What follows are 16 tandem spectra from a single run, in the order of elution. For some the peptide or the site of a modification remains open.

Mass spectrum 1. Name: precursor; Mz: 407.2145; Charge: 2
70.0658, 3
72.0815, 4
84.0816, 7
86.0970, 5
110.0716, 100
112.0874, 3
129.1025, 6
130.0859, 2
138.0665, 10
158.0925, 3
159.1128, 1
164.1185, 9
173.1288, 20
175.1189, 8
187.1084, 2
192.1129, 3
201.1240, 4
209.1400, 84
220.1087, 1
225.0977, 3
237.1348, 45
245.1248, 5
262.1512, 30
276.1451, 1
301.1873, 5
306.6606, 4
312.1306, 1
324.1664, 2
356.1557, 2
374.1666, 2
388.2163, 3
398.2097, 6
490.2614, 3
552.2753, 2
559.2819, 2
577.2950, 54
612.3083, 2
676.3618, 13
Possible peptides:
- HVSVESR, probability 0.99
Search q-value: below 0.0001
Protein's organism: Drosophila melanogaster
Fragment ions:
- 72.0815: V immonium
- 110.0716: H immonium
- 112.0874: R-NH3 immonium
- 158.0925: y1-NH3
- 159.1128: internal VS-CO
- 175.1189: y1
- 187.1084: internal VS
- 209.1400: a2
- 237.1348: b2
- 245.1248: y2-NH3
- 262.1512: y2
- 324.1664: b3
- 374.1666: y3-NH3
- 398.2097: parent-H2O 2+
- 490.2614: y4
- 552.2753: b5
- 559.2819: y5-H2O
- 577.2950: y5
- 676.3618: y6

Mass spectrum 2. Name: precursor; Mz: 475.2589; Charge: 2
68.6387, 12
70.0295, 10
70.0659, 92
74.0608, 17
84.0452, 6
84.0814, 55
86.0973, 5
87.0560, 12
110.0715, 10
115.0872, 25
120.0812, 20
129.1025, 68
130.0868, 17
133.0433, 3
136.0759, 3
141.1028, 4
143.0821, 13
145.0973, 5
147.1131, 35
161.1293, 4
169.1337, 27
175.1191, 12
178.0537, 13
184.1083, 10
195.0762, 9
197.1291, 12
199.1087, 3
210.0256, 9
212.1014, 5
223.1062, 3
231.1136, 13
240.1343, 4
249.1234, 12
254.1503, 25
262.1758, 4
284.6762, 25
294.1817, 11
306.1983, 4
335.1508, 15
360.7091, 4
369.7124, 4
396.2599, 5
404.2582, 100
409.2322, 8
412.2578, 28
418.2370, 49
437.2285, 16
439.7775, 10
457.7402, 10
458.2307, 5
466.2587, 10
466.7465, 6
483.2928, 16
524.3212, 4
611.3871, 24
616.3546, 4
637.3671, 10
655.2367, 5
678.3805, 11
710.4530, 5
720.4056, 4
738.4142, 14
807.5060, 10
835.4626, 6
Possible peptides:
- NPTNTKFK, probability 0.99
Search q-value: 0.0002
Protein's organism: Drosophila melanogaster
Fragment ions:
- 70.0659: P immonium
- 74.0608: T immonium
- 84.0814: K-NH3 immonium
- 87.0560: a1
- 120.0812: F immonium
- 129.1025: y1-H2O
- 130.0868: y1-NH3
- 147.1131: y1
- 184.1083: a2
- 195.0762: b2-NH3
- 212.1014: b2
- 294.1817: y2
- 360.7091: y6-H2O 2+
- 369.7124: y6 2+
- 409.2322: y7-H2O 2+
- 418.2370: y7 2+
- 466.2587: parent-H2O 2+
- 466.7465: parent-NH3 2+
- 637.3671: y5
- 720.4056: y6-H2O
- 738.4142: y6
- 835.4626: y7

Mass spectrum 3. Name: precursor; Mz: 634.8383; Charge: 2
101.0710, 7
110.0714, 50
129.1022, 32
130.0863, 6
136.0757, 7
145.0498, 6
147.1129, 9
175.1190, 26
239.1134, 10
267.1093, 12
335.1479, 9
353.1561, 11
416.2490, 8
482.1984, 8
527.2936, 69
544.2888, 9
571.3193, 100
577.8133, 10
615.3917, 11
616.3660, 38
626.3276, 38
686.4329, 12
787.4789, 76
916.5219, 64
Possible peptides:
- NTHETAQAIKR, probability 0.99
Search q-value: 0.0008
Protein's organism: Drosophila melanogaster
Fragment ions:
- 101.0710: Q immonium
- 110.0714: H immonium
- 175.1190: y1
- 239.1134: internal TH
- 267.1093: internal HE
- 335.1479: b3-H2O
- 353.1561: b3
- 482.1984: b4
- 527.2936: y9 2+
- 577.8133: y10 2+
- 615.3917: y5
- 626.3276: parent-NH3 2+
- 686.4329: y6
- 787.4789: y7
- 916.5219: y8

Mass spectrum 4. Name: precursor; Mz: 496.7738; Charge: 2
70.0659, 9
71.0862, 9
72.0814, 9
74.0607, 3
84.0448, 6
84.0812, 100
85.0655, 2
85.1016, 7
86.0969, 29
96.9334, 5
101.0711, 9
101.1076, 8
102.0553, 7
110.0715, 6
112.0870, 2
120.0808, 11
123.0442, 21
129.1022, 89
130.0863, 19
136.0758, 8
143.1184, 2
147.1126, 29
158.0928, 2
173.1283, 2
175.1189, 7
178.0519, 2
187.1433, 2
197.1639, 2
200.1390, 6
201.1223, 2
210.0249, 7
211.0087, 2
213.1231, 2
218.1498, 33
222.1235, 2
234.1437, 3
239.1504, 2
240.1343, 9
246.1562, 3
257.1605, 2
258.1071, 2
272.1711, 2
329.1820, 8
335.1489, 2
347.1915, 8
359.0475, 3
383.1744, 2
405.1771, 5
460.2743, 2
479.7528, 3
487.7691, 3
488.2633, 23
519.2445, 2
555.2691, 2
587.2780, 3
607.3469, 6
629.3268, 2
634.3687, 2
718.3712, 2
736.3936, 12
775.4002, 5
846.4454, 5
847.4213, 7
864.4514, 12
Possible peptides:
- KQEFLEAK, probability 0.99
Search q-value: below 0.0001
Protein's organism: Drosophila melanogaster
Fragment ions:
- 84.0448: E-H2O immonium
- 84.0812: K-NH3 immonium
- 86.0969: L/I immonium
- 101.0711: Q immonium
- 101.1076: a1
- 102.0553: E immonium
- 120.0808: F immonium
- 129.1022: y1-H2O
- 130.0863: y1-NH3
- 147.1126: y1
- 200.1390: y2-H2O
- 201.1223: y2-NH3
- 218.1498: y2
- 239.1504: b2-H2O
- 240.1343: b2-NH3
- 257.1605: b2
- 329.1820: y3-H2O
- 347.1915: y3
- 405.1771: internal QEF
- 460.2743: y4
- 487.7691: parent-H2O 2+
- 488.2633: parent-NH3 2+
- 519.2445: internal EFLE
- 607.3469: y5
- 629.3268: b5-NH3
- 718.3712: y6-H2O
- 736.3936: y6
- 775.4002: b6
- 846.4454: b7
- 847.4213: y7-NH3
- 864.4514: y7

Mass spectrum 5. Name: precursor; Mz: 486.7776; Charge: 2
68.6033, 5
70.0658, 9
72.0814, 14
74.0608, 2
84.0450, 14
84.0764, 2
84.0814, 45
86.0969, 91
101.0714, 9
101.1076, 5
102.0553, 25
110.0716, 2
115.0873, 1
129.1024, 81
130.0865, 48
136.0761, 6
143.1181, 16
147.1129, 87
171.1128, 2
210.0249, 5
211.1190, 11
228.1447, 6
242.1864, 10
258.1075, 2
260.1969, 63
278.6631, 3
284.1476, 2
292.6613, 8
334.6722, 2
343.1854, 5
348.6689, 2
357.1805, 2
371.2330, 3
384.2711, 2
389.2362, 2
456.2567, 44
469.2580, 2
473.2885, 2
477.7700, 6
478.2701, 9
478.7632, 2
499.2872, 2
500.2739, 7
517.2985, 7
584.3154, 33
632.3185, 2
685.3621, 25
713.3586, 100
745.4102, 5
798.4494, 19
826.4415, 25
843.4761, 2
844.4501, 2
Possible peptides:
- ARLDQELK, probability 0.99
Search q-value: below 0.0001
Protein's organism: Drosophila melanogaster
Fragment ions:
- 84.0450: E-H2O immonium
- 84.0814: K-NH3 immonium
- 86.0969: L/I immonium
- 101.0714: Q immonium
- 101.1076: K immonium
- 102.0553: E immonium
- 129.1024: y1-H2O
- 130.0865: y1-NH3
- 147.1129: y1
- 211.1190: b2-NH3
- 228.1447: b2
- 242.1864: y2-H2O
- 258.1075: internal QE
- 260.1969: y2
- 284.1476: b5-NH3 2+
- 292.6613: b5 2+
- 348.6689: b6-NH3 2+
- 357.1805: b6 2+
- 371.2330: y3-H2O
- 389.2362: y3
- 456.2567: b4
- 477.7700: parent-H2O 2+
- 499.2872: y4-H2O
- 500.2739: y4-NH3
- 517.2985: y4
- 584.3154: b5
- 685.3621: a6
- 713.3586: b6
- 745.4102: y6
- 798.4494: a7
- 826.4415: b7

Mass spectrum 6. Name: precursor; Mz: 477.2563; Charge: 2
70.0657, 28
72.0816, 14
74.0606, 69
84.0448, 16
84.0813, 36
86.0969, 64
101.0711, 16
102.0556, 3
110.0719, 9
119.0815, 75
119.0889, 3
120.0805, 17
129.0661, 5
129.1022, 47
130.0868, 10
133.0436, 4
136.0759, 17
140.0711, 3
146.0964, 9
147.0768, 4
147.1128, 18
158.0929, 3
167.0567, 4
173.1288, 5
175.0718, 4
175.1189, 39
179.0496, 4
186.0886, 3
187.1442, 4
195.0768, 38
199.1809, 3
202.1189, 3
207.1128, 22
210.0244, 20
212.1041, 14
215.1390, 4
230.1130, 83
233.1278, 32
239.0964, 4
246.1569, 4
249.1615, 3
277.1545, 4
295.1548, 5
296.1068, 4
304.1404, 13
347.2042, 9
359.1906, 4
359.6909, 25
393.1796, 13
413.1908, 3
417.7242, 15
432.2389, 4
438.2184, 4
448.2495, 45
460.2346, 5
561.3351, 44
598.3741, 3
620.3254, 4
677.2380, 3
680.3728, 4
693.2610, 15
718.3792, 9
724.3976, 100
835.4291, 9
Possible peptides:
- TQYLTTAR, probability 0.99
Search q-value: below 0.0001
Protein's organism: Drosophila melanogaster
Fragment ions:
- 74.0606: a1
- 84.0448: Q-NH3 immonium
- 86.0969: L/I immonium
- 101.0711: Q immonium
- 136.0759: Y immonium
- 158.0929: y1-NH3
- 175.1189: y1
- 187.1442: internal LT-CO
- 202.1189: a2
- 212.1041: b2-H2O
- 215.1390: internal LT
- 230.1130: b2
- 246.1569: y2
- 249.1615: internal YL-CO
- 277.1545: internal YL
- 347.2042: y3
- 393.1796: b3
- 417.7242: y7-H2O 2+
- 448.2495: y4
- 561.3351: y5
- 724.3976: y6
- 835.4291: y7-NH3

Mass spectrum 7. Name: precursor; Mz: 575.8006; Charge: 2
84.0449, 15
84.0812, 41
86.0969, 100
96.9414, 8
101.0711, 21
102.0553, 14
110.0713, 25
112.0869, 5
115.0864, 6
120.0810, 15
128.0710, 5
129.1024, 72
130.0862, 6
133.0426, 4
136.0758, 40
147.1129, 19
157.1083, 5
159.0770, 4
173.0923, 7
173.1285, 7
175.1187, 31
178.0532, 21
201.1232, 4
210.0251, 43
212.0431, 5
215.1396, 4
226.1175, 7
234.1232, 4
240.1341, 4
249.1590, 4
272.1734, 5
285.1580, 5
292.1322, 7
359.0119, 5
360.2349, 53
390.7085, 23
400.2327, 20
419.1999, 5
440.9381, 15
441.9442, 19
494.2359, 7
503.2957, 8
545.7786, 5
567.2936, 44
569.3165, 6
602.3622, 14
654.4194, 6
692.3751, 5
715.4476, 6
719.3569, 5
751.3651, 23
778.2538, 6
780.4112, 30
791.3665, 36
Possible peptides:
- RKDFEDKGR, probability 0.75
Fragment ions:
- 84.0449: E-H2O immonium
- 84.0812: K-NH3 immonium
- 102.0553: E immonium
- 112.0869: R-NH3 immonium
- 120.0810: F immonium
- 157.1083: y1-H2O
- 175.1187: y1
- 360.2349: y3
- 400.2327: b3
- 567.2936: parent-NH3 2+
- 751.3651: y6
- 791.3665: b6

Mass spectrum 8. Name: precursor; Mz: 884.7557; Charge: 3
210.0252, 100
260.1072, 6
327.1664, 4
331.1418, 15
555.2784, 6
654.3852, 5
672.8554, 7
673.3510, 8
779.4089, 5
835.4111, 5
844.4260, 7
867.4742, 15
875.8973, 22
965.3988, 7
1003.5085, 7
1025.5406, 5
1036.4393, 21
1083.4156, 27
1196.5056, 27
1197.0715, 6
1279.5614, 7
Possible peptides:
- MQAMKLEKDNAIDKADTC(+57.02)ENQAK, probability 0.60
Fragment ions:
- 260.1072: b2
- 331.1418: b3
- 835.4111: b15-H2O 2+
- 844.4260: b15 2+
- 965.3988: y8
- 1036.4393: y9
- 1197.0715: y21 2+
- 1279.5614: y11

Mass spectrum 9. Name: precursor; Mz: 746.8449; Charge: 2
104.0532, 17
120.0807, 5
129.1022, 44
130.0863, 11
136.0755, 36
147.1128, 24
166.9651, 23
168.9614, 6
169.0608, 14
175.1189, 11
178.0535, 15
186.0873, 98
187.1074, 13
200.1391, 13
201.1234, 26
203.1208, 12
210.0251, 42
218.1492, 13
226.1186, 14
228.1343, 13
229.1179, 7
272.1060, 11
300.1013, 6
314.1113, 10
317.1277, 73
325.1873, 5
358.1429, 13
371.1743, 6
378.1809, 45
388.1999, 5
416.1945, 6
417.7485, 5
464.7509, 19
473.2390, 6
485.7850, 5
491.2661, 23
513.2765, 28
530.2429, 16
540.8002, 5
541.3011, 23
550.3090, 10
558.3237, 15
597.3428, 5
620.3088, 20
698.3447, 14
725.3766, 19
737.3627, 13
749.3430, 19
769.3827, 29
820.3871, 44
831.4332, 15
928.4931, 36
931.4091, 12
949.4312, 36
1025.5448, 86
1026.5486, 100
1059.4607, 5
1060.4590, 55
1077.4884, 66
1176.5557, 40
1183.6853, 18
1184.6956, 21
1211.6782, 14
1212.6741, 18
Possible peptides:
- ANMVQEAEEIC(+57.02)AK, probability 0.99
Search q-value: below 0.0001
Protein's organism: Drosophila melanogaster
Fragment ions:
- 104.0532: M immonium
- 129.1022: y1-H2O
- 130.0863: y1-NH3
- 147.1128: y1
- 169.0608: b2-NH3
- 186.0873: b2
- 200.1391: y2-H2O
- 201.1234: y2-NH3
- 218.1492: y2
- 228.1343: internal VQ
- 300.1013: b3-NH3
- 317.1277: b3
- 378.1809: y3
- 388.1999: a4
- 416.1945: b4
- 491.2661: y4
- 530.2429: y9-H2O 2+
- 620.3088: y5
- 749.3430: y6
- 820.3871: y7
- 949.4312: y8
- 1060.4590: y9-NH3
- 1077.4884: y9
- 1176.5557: y10

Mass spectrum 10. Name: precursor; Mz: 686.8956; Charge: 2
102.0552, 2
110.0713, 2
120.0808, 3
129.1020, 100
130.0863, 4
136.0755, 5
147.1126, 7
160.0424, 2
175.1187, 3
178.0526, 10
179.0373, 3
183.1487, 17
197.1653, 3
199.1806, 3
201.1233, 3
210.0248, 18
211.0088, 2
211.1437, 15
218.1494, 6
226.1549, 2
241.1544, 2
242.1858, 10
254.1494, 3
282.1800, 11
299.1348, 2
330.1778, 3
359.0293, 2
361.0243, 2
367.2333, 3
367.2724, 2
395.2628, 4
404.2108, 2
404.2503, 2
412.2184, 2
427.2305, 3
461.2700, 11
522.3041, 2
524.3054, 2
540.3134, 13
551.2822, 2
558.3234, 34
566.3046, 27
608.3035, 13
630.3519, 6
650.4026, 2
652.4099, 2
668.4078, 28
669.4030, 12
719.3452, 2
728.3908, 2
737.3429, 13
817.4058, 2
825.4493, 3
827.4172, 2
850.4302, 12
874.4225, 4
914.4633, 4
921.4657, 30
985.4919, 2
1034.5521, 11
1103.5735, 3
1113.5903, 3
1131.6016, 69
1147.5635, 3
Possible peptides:
- IKPLAIEGFGEAK, probability 0.99
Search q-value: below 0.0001
Fragment ions:
- 102.0552: E immonium
- 120.0808: F immonium
- 129.1020: y1-H2O
- 130.0863: y1-NH3
- 147.1126: y1
- 201.1233: y2-NH3
- 218.1494: y2
- 242.1858: b2
- 282.1800: internal PLA
- 395.2628: internal PLAI
- 404.2108: y4
- 524.3054: internal PLAIE
- 551.2822: y5
- 566.3046: y11 2+
- 608.3035: y6
- 630.3519: y12 2+
- 737.3429: y7
- 850.4302: y8
- 921.4657: y9
- 1034.5521: y10
- 1113.5903: y11-H2O
- 1131.6016: y11

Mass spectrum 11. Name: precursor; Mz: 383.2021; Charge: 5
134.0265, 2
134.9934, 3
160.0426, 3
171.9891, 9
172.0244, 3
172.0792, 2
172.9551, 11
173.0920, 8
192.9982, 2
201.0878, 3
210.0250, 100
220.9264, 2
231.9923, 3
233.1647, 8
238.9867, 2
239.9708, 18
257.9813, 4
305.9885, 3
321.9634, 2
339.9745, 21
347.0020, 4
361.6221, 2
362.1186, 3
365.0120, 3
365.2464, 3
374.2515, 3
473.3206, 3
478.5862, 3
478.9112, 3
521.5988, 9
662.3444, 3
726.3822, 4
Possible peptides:
- FLAEEADKKYDEVARK, probability 0.60
Fragment ions:
- 233.1647: a2
- 374.2515: y3
- 473.3206: y4
- 726.3822: y12 2+

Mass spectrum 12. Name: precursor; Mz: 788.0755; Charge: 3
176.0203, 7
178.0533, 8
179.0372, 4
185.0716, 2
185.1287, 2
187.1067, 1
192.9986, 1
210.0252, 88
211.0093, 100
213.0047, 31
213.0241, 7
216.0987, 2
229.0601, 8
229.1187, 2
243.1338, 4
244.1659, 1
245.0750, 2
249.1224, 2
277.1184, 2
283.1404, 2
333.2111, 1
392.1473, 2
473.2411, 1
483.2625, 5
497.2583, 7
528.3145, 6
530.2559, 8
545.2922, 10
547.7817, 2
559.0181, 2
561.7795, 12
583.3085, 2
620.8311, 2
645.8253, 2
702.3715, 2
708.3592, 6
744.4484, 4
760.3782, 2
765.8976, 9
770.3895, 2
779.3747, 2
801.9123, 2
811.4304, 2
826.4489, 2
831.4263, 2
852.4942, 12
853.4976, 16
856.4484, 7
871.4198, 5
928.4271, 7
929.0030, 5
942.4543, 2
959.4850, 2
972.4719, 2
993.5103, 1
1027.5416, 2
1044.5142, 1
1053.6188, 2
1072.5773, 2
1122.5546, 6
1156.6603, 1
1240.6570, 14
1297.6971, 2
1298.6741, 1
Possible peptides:
- RLEAELGSHEPAIQAVQEAGEK, probability 0.90
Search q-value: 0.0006
Protein's organism: Drosophila melanogaster
Fragment ions:
- 497.2583: b9 2+
- 561.7795: b10 2+
- 620.8311: y12 2+
- 645.8253: b12 2+
- 702.3715: b13 2+
- 760.3782: y7
- 801.9123: b15 2+
- 831.4263: y8
- 856.4484: b8
- 942.4543: y9-NH3
- 959.4850: y9
- 993.5103: b9
- 1072.5773: y10
- 1122.5546: b10
- 1240.6570: y12

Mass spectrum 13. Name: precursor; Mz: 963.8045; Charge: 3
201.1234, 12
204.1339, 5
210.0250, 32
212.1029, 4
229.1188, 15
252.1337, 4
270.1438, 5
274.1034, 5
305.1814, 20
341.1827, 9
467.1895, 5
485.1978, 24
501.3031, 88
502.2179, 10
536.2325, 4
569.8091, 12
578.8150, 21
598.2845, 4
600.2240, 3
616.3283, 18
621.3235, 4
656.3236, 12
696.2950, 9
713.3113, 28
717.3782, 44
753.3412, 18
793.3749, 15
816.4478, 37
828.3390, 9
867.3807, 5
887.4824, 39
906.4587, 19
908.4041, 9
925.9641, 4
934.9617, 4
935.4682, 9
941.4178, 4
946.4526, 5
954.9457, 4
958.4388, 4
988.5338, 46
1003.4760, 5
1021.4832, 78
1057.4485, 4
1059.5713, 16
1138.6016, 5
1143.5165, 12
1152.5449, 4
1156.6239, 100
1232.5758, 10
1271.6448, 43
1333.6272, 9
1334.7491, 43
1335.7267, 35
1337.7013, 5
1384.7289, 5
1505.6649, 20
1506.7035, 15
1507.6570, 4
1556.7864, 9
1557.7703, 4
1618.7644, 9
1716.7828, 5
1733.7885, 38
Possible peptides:
- IKSEYGDIDPNTGDIDPATAVTDPVTGK, probability 0.99
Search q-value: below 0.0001
Protein's organism: Drosophila melanogaster
Fragment ions:
- 201.1234: internal VT
- 204.1339: y2
- 212.1029: internal PN
- 229.1188: internal DI
- 252.1337: internal PAT-H2O
- 270.1438: internal PAT
- 274.1034: internal TGD
- 305.1814: y3
- 341.1827: internal PATA
- 485.1978: internal PNTGD
- 501.3031: y5
- 569.8091: y12-H2O 2+
- 578.8150: y12 2+
- 598.2845: internal PNTGDI
- 616.3283: y6
- 621.3235: b5
- 717.3782: y7
- 753.3412: b14 2+
- 793.3749: b7
- 816.4478: y8
- 887.4824: y9
- 906.4587: b8
- 925.9641: y19-H2O 2+
- 934.9617: y19 2+
- 935.4682: y19 2+ 13C
- 988.5338: y10
- 1003.4760: b9-H2O
- 1021.4832: b9
- 1059.5713: y11
- 1138.6016: y12-H2O
- 1156.6239: y12
- 1232.5758: b11
- 1271.6448: y13
- 1333.6272: b12
- 1384.7289: y14
- 1505.6649: b14
- 1556.7864: y16
- 1618.7644: b15
- 1716.7828: b16-NH3
- 1733.7885: b16

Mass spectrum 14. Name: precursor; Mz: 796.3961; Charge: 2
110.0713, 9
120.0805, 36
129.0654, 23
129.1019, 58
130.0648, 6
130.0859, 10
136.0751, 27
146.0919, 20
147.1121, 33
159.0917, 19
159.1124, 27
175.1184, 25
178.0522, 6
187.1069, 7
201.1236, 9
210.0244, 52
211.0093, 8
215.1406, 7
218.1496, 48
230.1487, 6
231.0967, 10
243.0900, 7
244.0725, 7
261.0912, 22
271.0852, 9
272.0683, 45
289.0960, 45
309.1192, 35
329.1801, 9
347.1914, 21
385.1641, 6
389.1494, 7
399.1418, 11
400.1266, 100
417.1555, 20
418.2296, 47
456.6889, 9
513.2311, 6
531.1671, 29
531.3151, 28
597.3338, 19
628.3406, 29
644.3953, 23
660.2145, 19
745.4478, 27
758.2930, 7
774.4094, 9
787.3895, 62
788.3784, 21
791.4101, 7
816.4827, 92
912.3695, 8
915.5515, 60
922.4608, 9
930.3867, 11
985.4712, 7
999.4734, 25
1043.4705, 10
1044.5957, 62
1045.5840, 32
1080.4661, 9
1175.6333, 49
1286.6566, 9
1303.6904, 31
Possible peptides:
- QC(+57.02)QMEVATLIAEAK, probability 0.99
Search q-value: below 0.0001
Protein's organism: Drosophila melanogaster
Fragment ions:
- 129.1019: y1-H2O
- 130.0859: y1-NH3
- 147.1121: y1
- 201.1236: y2-NH3
- 215.1406: internal TL
- 218.1496: y2
- 261.0912: internal ME
- 271.0852: b2-H2O
- 272.0683: b2-NH3
- 289.0960: b2
- 329.1801: y3-H2O
- 347.1914: y3
- 389.1494: internal QME
- 399.1418: b3-H2O
- 400.1266: b3-NH3
- 417.1555: b3
- 418.2296: y4
- 531.1671: b4-NH3
- 531.3151: y5
- 644.3953: y6
- 660.2145: b5-NH3
- 745.4478: y7
- 758.2930: b6-H2O
- 787.3895: parent-H2O 2+
- 816.4827: y8
- 915.5515: y9
- 930.3867: b8-H2O
- 1043.4705: b9-H2O
- 1044.5957: y10
- 1175.6333: y11
- 1286.6566: y12-NH3
- 1303.6904: y12

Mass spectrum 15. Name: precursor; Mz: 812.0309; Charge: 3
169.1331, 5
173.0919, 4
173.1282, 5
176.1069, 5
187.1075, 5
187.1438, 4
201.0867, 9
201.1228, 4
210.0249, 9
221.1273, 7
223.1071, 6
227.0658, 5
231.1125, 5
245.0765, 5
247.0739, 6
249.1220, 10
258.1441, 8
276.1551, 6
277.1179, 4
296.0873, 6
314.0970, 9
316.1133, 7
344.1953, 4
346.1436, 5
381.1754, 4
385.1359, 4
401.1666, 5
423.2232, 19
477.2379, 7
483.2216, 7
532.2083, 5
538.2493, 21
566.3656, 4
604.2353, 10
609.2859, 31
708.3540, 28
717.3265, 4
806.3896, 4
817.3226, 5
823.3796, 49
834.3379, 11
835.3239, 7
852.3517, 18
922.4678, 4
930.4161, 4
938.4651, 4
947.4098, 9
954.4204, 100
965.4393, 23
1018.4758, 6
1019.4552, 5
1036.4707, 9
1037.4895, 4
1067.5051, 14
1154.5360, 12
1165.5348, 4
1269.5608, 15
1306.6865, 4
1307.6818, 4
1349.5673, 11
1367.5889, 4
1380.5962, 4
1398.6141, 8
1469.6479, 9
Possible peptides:
- FTIDC(+57.02)TNIAEDSIMDVADFEK, probability 0.99
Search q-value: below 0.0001
Protein's organism: Drosophila melanogaster
Fragment ions:
- 173.0919: internal AE-CO
- 173.1282: internal SI-CO
- 201.0867: internal AE
- 201.1228: internal SI
- 221.1273: a2
- 227.0658: internal ED-H2O
- 231.1125: b2-H2O
- 245.0765: internal ED
- 247.0739: internal MD
- 249.1220: b2
- 258.1441: y2-H2O
- 276.1551: y2
- 277.1179: internal FE
- 316.1133: internal AED
- 344.1953: b3-H2O
- 346.1436: internal MDV
- 401.1666: internal DVAD
- 423.2232: y3
- 477.2379: b4
- 538.2493: y4
- 609.2859: y5
- 708.3540: y6
- 823.3796: y7
- 834.3379: b7-H2O
- 835.3239: b7-NH3
- 852.3517: b7
- 954.4204: y8
- 965.4393: b8
- 1018.4758: b9-H2O
- 1019.4552: b9-NH3
- 1036.4707: b9
- 1067.5051: y9
- 1154.5360: y10
- 1269.5608: y11
- 1349.5673: b12-H2O
- 1367.5889: b12
- 1380.5962: y12-H2O
- 1398.6141: y12
- 1469.6479: y13

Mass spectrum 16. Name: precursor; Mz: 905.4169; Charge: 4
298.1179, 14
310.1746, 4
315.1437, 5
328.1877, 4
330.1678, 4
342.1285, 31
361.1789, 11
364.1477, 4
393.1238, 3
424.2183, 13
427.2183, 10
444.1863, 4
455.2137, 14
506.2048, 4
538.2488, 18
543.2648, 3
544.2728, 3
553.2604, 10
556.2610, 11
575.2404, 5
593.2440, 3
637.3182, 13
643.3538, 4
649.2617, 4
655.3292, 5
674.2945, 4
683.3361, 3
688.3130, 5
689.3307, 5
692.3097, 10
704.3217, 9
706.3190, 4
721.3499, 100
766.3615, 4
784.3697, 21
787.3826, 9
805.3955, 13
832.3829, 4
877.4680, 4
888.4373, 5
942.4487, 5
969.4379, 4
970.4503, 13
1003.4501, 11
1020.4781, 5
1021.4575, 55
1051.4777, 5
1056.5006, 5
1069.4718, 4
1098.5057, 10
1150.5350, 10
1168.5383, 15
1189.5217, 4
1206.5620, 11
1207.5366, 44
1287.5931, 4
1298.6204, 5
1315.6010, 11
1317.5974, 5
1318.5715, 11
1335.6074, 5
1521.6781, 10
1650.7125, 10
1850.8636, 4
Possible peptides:
- VSLTC(+57.02)MITDFFPEDITVEWQWNGQPAENYK, probability 0.90
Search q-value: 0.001
Fragment ions:
- 310.1746: y2
- 315.1437: internal WQ
- 330.1678: internal ITD
- 342.1285: internal PED
- 361.1789: y6 2+
- 364.1477: internal TDF
- 393.1238: internal TC(+57.02)M
- 424.2183: y3
- 444.1863: internal EWQ
- 455.2137: internal PEDI
- 543.2648: b5-H2O
- 553.2604: y4
- 556.2610: internal PEDIT
- 655.3292: internal PEDITV
- 674.2945: b6-H2O
- 692.3097: b6
- 704.3217: y6-NH3
- 721.3499: y6
- 787.3826: b7-H2O
- 805.3955: b7
- 832.3829: y7-NH3
- 888.4373: b8-H2O
- 1003.4501: b9-H2O
- 1020.4781: y9
- 1021.4575: b9
- 1150.5350: b10-H2O
- 1168.5383: b10
- 1189.5217: y10-NH3
- 1206.5620: y10
- 1315.6010: b11
- 1317.5974: y11-NH3

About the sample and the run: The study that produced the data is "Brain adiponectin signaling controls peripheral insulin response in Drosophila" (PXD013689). The sample was taken from Drosophila melanogaster. Co-immunoprecipitation mass spectrometry was used to find endogenous interactors of the Drosophila adiponectin receptor (AdipoR). Myc-tagged AdipoR was pulled down with anti-Myc beads from larvae that express it ubiquitously. Wild-type larvae and larvae expressing an unrelated Myc-tagged seven-pass membrane protein (Smo-myc) served as negative controls, and co-expression with human adiponectin served as a positive control, each in triplicate. Conditions of this sample: material: whole larvae lysate; extract: anti-Myc immunoprecipitation. The proteins had been digested by trypsin. The instrument used was Q Exactive.